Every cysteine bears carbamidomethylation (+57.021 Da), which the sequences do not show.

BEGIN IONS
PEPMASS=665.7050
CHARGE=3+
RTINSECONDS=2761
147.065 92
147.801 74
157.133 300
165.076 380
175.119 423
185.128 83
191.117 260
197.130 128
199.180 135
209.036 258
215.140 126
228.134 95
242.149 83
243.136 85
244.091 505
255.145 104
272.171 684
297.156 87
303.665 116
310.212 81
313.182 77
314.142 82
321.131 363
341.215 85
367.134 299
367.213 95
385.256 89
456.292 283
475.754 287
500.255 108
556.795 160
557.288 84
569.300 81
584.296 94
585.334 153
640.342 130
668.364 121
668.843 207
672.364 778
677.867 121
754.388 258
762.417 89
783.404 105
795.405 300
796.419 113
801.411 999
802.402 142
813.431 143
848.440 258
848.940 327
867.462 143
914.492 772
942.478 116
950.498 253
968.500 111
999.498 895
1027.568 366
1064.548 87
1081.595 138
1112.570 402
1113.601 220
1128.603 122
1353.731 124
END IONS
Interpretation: ALQQQANITLIESEAIPR, 99%
Molecular formula: C86H147N25O29; Cleavages seen: 15 of 17; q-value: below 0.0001
Fragment assignments:
* 157.133 = a2
* 175.119 = y1
* 185.128 = b2
* 197.130 = internal IT-H2O
* 215.140 = internal IT
* 228.134 = internal NI
* 242.149 = internal LQ
* 243.136 = internal IE
* 255.145 = y2-NH3
* 272.171 = y2
* 313.182 = b3
* 385.256 = y3
* 456.292 = y4
* 569.300 = b5
* 585.334 = y5
* 640.342 = b6
* 672.364 = y6
* 754.388 = b7
* 783.404 = y7-H2O
* 801.411 = y7
* 867.462 = b8
* 914.492 = y8
* 950.498 = b9-H2O
* 968.500 = b9
* 1027.568 = y9
* 1081.595 = b10

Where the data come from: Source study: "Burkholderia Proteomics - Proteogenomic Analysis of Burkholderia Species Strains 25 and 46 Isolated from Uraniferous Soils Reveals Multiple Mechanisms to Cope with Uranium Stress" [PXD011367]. The biological source of the sample is Burkholderia sp. H5.7(2011). The sample: strain: SRS-46; genome: SAMN08567954; material: cells; treatment: untreated (no uranium); dose: 0 µM uranium; time: 1 day; medium: 4 M medium with 0.04% yeast extract. Proteins were proteolysed with trypsin. Instrument: Q Exactive.